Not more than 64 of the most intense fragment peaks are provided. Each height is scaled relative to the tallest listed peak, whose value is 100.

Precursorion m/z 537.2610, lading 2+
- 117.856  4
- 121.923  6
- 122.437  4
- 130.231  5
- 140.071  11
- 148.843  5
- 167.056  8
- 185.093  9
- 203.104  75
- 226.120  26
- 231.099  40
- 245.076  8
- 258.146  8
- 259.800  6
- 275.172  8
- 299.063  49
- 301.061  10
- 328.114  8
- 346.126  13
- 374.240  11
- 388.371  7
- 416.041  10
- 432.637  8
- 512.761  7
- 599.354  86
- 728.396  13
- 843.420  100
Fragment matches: y2 +QK 275.17 | y3 +V 374.24 | y5 +PQ 599.35 | y6 +E 728.40 | y7 +D 843.42 | b2 +TE 231.10 | b3 +D 346.13 | y2-NH3 258.15 | b3-H2O 328.11 | a2 203.10 | int. PQ 226.12 | int. ED 245.08
Rank 1: TEDEPQVQK
Conf.: 99%
PTMs: none; Formula: C44H72N12O19; Precursor error: +3.5 ppm; Cleavages seen: 5 of 8; From protein: Mitogen-activated protein kinase 12 (MAPK12, P53778); Residues: 317-325; Organism: Homo sapiens; Precursor neutral mass: 1072.507 Da; Order not shown by the fragments: T1-E2, P5-Q6, Q8-K9

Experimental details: Sample organism: Homo sapiens. Fragmentation: HCD.